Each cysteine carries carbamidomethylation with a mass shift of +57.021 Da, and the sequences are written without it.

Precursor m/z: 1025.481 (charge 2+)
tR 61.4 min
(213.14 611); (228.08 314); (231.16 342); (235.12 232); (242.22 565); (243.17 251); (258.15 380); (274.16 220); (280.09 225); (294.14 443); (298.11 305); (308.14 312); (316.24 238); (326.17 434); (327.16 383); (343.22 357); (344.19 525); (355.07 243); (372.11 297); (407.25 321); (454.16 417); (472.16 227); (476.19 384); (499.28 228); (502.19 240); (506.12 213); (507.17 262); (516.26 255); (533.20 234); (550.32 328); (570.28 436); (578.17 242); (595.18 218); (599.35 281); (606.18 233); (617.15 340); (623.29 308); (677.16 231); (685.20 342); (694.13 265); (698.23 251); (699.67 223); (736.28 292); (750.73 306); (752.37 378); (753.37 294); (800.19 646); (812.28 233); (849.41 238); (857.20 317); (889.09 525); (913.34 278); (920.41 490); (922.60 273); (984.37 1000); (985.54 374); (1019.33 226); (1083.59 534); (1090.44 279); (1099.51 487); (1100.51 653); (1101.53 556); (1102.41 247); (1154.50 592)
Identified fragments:
294.14,y2
407.25,y3
570.28,y4
685.20,y5
800.19,y6
913.34,y7
984.37,y8
1083.59,y9
1154.50,y10
889.09,y15 2+
274.16,b3
472.16,b5
454.16,b5-H2O
617.15,b6-H2O
985.54,y8 M+1
Peptide: DGTPTYNFAVAIDDYLM[Oxidation]K 0.99
Mods: oxidation on M17 | Matched intensity: 30% | Bonds covered: 11 of 17 | Taxon: Bacillus subtilis | Observed mass: 2048.947 Da

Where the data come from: The sample originates from Bacillus subtilis subsp. subtilis NCIB 3610 = ATCC 6051 = DSM 10. Sample conditions: strain: NCIB 3610; material: pellicle biofilm cells; time: 28 h. Protein digestion was performed with trypsin. Acquired with HCD fragmentation. Fragments were measured at unit resolution, so match them within 0.5 m/z.